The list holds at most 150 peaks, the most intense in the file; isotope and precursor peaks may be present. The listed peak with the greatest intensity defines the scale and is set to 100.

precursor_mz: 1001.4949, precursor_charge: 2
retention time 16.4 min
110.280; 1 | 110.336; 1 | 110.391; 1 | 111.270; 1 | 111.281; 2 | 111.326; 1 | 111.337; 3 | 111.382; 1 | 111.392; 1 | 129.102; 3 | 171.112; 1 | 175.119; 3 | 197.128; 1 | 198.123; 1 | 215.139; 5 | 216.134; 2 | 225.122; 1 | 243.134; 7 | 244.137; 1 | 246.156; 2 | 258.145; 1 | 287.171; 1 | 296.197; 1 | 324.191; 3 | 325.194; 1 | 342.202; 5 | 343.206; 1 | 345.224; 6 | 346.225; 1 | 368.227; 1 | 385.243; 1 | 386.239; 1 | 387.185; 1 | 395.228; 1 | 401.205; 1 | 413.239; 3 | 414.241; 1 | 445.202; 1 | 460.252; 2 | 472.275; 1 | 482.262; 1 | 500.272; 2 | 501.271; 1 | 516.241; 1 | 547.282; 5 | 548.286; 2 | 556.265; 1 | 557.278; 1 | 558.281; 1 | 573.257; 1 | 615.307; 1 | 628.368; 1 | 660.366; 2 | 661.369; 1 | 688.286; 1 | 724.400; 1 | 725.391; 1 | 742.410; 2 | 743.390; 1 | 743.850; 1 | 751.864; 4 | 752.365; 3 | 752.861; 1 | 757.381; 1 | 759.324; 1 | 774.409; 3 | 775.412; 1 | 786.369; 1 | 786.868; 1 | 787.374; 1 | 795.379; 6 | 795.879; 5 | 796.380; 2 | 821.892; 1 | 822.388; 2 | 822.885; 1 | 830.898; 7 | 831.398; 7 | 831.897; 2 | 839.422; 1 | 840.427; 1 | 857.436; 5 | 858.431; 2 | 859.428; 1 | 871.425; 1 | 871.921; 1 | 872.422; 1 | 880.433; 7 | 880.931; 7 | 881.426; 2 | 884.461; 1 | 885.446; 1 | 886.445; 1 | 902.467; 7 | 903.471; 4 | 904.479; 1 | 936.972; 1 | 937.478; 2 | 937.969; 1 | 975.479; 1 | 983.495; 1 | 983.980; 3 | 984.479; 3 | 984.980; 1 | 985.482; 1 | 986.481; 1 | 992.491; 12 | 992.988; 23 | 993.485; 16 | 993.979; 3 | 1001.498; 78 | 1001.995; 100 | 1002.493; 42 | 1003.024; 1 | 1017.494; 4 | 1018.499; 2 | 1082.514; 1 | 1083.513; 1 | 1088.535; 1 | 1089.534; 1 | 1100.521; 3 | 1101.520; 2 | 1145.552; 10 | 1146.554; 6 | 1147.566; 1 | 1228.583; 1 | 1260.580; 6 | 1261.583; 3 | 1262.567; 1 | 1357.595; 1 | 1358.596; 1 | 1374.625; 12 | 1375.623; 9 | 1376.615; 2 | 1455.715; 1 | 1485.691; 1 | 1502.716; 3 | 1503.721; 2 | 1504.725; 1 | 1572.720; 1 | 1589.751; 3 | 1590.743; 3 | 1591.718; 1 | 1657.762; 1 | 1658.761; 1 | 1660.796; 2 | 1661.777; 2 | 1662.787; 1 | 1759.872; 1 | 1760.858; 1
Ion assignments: y1 175.12, y2 246.16, y3 345.22, y4 460.25, y5 547.28, y6 660.37, y7 774.41, y8 902.47, y9 1017.49, y10 1088.54, y11 1145.55, y12 1260.58, y13 1374.63, y14 1502.72, y14++ 751.86, y15 1589.75, y15++ 795.38, y16 1660.80, y16++ 830.90, y17++ 880.43, y18++ 936.97, b2 243.13, b3 342.20, b4 413.24, b5 500.27, b6 628.37, b7 742.41, b8 857.44, b11 1100.52, b12 1228.58, b14 1455.72, b16 1657.76, y7-NH3 757.38, y8-H2O 884.46, y8-NH3 885.45, y13-NH3 1357.60, y14-NH3 1485.69, y15-NH3 1572.72, y15-H2O++ 786.37, y15-NH3++ 786.87, y16-H2O++ 821.89, y16-NH3++ 822.39, y17-H2O++ 871.43, y17-NH3++ 871.92, b2-H2O 225.12, b3-H2O 324.19, b4-H2O 395.23, b5-H2O 482.26, b7-H2O 724.40, b8-H2O 839.42, b11-H2O 1082.51, a2 215.14, a4 385.24, a5 472.28, precursor-H2O++ 992.49, precursor-NH3++ 992.99, precursor++ 1001.50, int VA 171.11, int SK-H2O 198.12, int SK 216.13, int VAS 258.15, int ASK 287.17, int VASK 386.24, int SKND 445.20, b2 13C 244.14, b3-H2O 13C 325.19, b3 13C 343.21, y3 13C 346.23, b4 13C 414.24, b5 13C 501.27, y5 13C 548.29, y6 13C 661.37, y14++ 13C 752.37, y14++ 13C2 752.86, y7 13C 775.41, y15-NH3++ 13C 787.37, y15++ 13C 795.88, y15++ 13C2 796.38, y16-NH3++ 13C 822.89, y16++ 13C 831.40, y16++ 13C2 831.90, b8-H2O 13C 840.43, y17-NH3++ 13C 872.42, y17++ 13C 880.93, y17++ 13C2 881.43, y8-NH3 13C 886.45, y8 13C 903.47, y8 13C2 904.48, y18++ 13C 937.48, precursor-NH3++ 13C 993.49, precursor-NH3++ 13C2 993.98, precursor++ 13C 1002.00, precursor++ 13C2 1002.49, y9 13C 1018.50, b11-H2O 13C 1083.51, y10 13C 1089.53, b11 13C 1101.52, y11 13C 1146.55, y11 13C2 1147.57, y12 13C 1261.58, y13-NH3 13C 1358.60, y13 13C 1375.62, y13 13C2 1376.62, y14 13C 1503.72, y14 13C2 1504.73, y15 13C 1590.74, b16 13C 1658.76
Peptide candidates:
  EIVASKNDGADQNISDVAR	99%
Formula: C81H136N26O33
Intensity explained: 92%
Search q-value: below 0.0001
From protein: DUF58 domain-containing protein (Amuc_1780, B2UMP2)
Location: 151-169
Taxon: Akkermansia muciniphila

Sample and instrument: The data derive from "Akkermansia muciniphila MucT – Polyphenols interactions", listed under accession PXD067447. Derived from Akkermansia muciniphila ATCC BAA-835. Recorded for this sample: strain: MucT (ATCC BAA-835); material: cells; medium: basal medium; treatment: vehicle control; time: 21 h. The peptides result from digestion with trypsin. Acquired on Orbitrap Exploris 480 with HCD.